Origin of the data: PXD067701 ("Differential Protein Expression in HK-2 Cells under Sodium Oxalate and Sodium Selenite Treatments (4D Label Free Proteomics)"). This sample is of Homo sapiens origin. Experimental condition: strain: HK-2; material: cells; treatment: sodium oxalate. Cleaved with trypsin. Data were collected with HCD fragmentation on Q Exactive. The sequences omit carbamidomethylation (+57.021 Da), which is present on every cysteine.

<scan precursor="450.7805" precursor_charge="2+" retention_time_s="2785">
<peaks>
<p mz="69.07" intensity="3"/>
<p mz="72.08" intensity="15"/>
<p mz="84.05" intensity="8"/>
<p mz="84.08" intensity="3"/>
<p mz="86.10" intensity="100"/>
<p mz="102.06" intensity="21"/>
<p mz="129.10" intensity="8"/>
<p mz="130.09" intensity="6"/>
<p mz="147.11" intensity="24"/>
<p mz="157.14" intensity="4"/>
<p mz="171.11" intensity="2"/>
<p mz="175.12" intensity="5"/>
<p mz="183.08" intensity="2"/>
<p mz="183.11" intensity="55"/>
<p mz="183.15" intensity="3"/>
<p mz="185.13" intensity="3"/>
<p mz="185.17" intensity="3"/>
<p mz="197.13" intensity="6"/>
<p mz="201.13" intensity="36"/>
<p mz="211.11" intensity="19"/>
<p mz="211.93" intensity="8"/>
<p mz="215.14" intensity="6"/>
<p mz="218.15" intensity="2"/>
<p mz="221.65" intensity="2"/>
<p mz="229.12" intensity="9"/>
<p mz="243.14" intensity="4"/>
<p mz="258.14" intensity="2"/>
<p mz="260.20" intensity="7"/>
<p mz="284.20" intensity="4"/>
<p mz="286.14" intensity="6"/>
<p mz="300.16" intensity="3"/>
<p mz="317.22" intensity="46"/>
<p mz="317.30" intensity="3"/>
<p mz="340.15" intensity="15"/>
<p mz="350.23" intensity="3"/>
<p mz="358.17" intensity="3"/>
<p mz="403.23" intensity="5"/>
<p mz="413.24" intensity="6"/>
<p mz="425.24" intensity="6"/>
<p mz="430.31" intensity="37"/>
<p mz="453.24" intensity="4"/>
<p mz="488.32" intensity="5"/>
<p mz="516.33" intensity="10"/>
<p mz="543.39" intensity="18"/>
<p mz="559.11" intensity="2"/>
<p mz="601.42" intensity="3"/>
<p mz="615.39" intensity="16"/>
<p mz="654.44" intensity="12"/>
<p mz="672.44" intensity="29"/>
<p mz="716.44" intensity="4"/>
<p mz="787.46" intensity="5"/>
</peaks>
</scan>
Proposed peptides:
1. LDELALVK - low, 55%
2. LDEILIGK - very low, 25%
The fragments do not clearly separate these candidates.
Fragment assignments (best match): 72.08: immonium V | 84.05: immonium E-H2O | 84.08: immonium K-NH3 | 86.10: immonium L/I | 102.06: immonium E | 129.10: y1-H2O | 130.09: y1-NH3 | 147.11: y1 | 157.14: internal-LA-CO | 185.13: internal-LA | 201.13: a2 | 211.11: b2-H2O | 215.14: internal-EL-CO | 229.12: b2 | 243.14: internal-EL | 284.20: internal-ALV | 340.15: b3-H2O | 358.17: b3 | 430.31: y4 | 453.24: b4-H2O | 543.39: y5 | 654.44: y6-H2O | 672.44: y6 | 787.46: y7